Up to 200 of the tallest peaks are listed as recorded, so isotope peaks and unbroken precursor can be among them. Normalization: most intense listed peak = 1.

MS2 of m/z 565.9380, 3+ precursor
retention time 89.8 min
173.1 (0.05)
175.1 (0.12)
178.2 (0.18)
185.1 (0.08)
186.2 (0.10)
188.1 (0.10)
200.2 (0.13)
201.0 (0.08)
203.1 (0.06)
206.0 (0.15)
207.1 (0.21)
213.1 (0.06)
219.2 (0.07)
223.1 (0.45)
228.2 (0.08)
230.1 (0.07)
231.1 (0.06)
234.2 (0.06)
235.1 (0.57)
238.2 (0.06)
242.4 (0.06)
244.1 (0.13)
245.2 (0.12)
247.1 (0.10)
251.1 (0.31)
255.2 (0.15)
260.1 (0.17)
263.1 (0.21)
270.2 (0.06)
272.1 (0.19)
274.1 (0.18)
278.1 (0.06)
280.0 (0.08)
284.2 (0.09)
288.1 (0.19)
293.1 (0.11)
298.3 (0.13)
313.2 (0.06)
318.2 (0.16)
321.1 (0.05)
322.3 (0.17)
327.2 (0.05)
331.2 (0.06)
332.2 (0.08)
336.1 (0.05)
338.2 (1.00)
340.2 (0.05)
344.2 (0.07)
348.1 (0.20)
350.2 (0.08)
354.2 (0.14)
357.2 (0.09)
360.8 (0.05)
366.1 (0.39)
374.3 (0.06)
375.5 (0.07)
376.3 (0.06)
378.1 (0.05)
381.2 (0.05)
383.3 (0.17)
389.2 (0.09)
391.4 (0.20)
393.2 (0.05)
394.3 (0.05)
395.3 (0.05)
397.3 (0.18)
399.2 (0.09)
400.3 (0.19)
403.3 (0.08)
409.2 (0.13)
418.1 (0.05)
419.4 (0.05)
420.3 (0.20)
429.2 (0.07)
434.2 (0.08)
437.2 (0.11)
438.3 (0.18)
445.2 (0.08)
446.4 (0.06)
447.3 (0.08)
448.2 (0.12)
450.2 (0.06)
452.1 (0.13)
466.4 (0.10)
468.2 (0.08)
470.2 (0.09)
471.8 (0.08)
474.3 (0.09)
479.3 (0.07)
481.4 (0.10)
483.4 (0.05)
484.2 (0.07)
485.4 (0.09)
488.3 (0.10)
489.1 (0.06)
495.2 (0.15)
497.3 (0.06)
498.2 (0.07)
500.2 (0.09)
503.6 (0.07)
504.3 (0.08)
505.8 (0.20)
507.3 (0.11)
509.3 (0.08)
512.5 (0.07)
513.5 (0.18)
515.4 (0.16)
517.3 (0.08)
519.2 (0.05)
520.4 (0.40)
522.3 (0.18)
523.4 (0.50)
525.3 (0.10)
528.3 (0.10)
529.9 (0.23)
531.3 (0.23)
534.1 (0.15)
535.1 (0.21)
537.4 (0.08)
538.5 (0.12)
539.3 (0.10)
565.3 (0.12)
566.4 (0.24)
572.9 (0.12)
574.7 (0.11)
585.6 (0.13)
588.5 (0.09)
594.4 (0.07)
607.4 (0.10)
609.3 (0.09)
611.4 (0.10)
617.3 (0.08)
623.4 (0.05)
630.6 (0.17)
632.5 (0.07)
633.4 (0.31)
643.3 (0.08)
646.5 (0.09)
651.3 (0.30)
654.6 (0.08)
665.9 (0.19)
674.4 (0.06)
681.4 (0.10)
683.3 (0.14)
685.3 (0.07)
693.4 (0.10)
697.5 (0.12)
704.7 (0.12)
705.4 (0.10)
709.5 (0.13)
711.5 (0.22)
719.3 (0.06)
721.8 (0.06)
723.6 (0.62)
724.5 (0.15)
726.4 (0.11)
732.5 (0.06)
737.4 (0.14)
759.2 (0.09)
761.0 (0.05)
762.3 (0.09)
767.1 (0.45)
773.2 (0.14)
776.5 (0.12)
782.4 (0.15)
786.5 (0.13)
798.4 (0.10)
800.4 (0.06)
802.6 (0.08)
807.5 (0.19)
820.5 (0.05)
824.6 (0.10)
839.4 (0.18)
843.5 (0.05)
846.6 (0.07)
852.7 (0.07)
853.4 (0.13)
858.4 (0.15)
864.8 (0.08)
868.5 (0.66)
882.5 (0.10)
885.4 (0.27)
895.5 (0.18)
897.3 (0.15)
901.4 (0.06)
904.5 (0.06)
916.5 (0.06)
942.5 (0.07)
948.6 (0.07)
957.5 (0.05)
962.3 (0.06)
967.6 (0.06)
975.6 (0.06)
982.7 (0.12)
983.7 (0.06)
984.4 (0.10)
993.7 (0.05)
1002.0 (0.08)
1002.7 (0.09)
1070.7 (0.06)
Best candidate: YSDADVFVPC[Carbamidomethyl]GGRPR
Posterior probability: 0.99
Calculated mass: 1694.7835 Da
Marked peaks: 175.1 y1, 272.1 y2, 485.4 y4, 523.4 y9²⁺, 572.9 y10²⁺, 630.6 y11²⁺, 665.9 y12²⁺, 723.6 y13²⁺, 767.1 y14²⁺, 251.1 b2, 366.1 b3, 437.2 b4, 651.3 b6, 798.4 b7, 897.3 b8, 223.1 a2, 338.2 a3

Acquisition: The sample is from Leishmania donovani. Sample details: strain: HU3; material: promastigote cells; time: mid-logarithmic growth phase; medium: RPMI with 10% fetal bovine serum and hemin. Protein digestion was performed with trypsin. Recorded on LTQ Orbitrap Velos. MS2 resolution: low (0.5 m/z tolerance).